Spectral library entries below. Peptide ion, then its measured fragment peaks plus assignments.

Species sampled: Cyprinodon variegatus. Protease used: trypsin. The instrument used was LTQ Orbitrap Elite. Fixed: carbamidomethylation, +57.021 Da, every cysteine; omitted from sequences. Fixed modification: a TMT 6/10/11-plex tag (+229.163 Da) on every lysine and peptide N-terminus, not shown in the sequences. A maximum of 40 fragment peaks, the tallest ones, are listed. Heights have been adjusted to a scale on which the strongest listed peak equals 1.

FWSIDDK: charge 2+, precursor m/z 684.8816
110.0713  0.025
120.0810  0.034 <imm F>
173.1499  0.055
175.1191  0.055
186.1530  0.071
188.1598  0.040
229.1668  0.032
230.1702  0.681 <whole tag>
251.2480  0.557
253.2421  0.591
255.2483  1.000
255.2612  0.451
257.2549  0.301
257.2681  0.268
261.2686  0.167
288.2031  0.135
317.1754  0.066
331.2178  0.026
349.2438  0.151 <a1>
376.2755  0.166 <y1>
377.2388  0.194 <b1>
433.2968  0.022
491.3026  0.091 <y2>
535.3235  0.063 <a2>
563.3177  0.073 <b2>
606.3292  0.064 <y3>
622.3535  0.027 <a3>
650.3503  0.094 <b3>
705.4103  0.024
719.4155  0.045 <y4>
806.4458  0.081 <y5>
834.4616  0.025
878.4597  0.045 <b5>
992.5237  0.038 <y6>
993.4869  0.053 <b6>
1011.4958  0.029
1139.5859  0.029
1211.6199  0.039
1213.6344  0.111
1368.7551  0.088 <precursor>
ID confidence: 0.99